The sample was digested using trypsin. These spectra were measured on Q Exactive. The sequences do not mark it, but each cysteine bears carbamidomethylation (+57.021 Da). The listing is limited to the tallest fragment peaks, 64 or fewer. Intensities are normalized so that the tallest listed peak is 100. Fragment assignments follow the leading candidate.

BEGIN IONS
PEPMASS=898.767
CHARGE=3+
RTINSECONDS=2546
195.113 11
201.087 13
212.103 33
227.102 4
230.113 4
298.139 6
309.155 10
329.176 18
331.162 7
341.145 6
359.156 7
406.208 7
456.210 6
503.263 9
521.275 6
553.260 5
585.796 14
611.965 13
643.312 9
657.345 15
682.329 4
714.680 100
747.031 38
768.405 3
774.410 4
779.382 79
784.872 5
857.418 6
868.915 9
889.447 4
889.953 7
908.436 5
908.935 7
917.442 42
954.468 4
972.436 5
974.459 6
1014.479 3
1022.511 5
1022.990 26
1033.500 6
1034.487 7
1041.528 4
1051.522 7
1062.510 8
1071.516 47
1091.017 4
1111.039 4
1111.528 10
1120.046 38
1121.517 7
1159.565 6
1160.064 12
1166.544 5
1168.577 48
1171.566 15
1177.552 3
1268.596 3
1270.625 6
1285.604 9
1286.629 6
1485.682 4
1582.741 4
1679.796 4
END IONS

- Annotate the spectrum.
  657.35 (y4); 329.18 (y4++); 521.28 (y8++); 585.80 (y9++); 1285.60 (y10); 643.31 (y10++); 784.87 (y13++); 868.92 (y15++); 917.44 (y16++); 974.46 (y17++); 1022.99 (y18++); 1071.52 (y19++); 1120.05 (y20++); 1168.58 (y21++); 1268.60 (y23++); 230.11 (b3); 359.16 (b4); 456.21 (b5); 553.26 (b6); 908.44 (y16-H2O++); 908.94 (y16-NH3++); 1014.48 (y18-NH3++); 1062.51 (y19-H2O++); 1111.04 (y20-H2O++); 1111.53 (y20-NH3++); 1159.57 (y21-H2O++); 1160.06 (y21-NH3++); 212.10 (b3-H2O); 341.15 (b4-H2O); 331.16 (a4); 195.11 (internal-PP); 201.09 (internal-AE); 227.10 (internal-EP); 298.14 (internal-AEP); 309.16 (internal-PPN); 406.21 (internal-PPPN); 503.26 (internal-PPPPN)

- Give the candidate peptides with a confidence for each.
    GTAEPPPPNPPAPADDEGLVDYYRR (very strong, 99%)

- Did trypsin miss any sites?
  Missed cleavages: 1; C-terminal to R24.